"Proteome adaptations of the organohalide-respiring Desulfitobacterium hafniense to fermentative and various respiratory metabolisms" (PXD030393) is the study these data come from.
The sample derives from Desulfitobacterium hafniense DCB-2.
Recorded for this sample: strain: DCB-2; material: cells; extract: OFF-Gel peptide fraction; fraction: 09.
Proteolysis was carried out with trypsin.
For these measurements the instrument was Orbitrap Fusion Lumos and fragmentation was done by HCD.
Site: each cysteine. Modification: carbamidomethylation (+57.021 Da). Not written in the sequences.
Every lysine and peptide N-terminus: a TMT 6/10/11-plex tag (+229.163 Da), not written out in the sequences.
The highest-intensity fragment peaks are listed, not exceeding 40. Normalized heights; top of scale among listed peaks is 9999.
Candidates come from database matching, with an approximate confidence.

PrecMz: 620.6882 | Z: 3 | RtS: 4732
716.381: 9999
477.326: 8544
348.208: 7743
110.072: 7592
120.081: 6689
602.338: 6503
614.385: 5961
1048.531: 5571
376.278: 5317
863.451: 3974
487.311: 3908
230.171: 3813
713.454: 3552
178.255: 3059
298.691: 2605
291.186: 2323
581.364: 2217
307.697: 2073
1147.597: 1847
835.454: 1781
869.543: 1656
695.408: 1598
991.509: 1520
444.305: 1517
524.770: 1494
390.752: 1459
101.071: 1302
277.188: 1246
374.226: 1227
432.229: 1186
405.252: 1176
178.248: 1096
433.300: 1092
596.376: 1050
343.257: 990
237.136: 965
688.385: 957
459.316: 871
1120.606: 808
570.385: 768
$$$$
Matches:
- GSLDNFQGVVHTK (confidence 99%)
Chemical formula: C77[13C]8H136N20[15N]2O24
Mass error: +6.5 ppm
Bond coverage: 11 of 12
Species: Desulfitobacterium hafniense
Neutral mass: 1859.043 Da
Stretches of unproven order: G1-S2
Labelled peaks: 101.071 -> imm Q, 110.072 -> imm H, 120.081 -> imm F, 230.171 -> whole tag, 237.136 -> internal VH, 298.691 -> y3-H2O^2+, 307.697 -> y3^2+, 374.226 -> b2, 376.278 -> y1, 432.229 -> internal FQGV, 459.316 -> a3, 477.326 -> y2, 487.311 -> b3, 596.376 -> y3-H2O, 602.338 -> b4, 614.385 -> y3, 688.385 -> a5, 713.454 -> y4, 716.381 -> b5, 835.454 -> a6, 863.451 -> b6, 869.543 -> y6, 991.509 -> b7, 1048.531 -> b8, 1147.597 -> b9